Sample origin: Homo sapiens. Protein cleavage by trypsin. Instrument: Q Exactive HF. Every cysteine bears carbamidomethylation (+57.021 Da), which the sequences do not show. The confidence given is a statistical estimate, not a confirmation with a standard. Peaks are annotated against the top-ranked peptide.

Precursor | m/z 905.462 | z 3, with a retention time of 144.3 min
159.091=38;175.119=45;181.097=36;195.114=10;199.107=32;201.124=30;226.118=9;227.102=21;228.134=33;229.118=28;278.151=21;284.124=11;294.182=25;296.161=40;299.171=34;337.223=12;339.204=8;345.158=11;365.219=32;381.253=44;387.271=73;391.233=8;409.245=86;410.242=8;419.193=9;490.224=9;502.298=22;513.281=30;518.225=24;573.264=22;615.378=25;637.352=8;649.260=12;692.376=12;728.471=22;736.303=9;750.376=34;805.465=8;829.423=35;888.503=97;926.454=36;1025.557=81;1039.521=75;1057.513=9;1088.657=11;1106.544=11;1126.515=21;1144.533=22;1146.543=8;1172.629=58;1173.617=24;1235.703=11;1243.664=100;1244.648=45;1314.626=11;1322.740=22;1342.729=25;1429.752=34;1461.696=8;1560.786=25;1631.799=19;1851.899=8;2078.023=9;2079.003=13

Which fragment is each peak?
175.119 y1, 387.271 y3, 502.298 y4, 615.378 y5, 728.471 y6, 888.503 y7, 1025.557 y8, 513.281 y8^2, 1172.629 y9, 1243.664 y10, 1342.729 y11, 1429.752 y12, 1560.786 y13, 1851.899 y16, 926.454 y16^2, 2078.023 y18, 1039.521 y18^2, 829.423 y22^3, 229.118 b2, 637.352 b6, 201.124 a2, 181.097 PT-H2O internal, 195.114 PP internal, 199.107 PT internal, 227.102 EP internal, 278.151 PPT-H2O internal, 284.124 PEG internal, 296.161 PPT internal, 409.245 PPTI internal, 518.225 PEGYA internal

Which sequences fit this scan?
VEPPTIPEGYAMSVAFHCLLDLVR
Confidence: near certain, 99%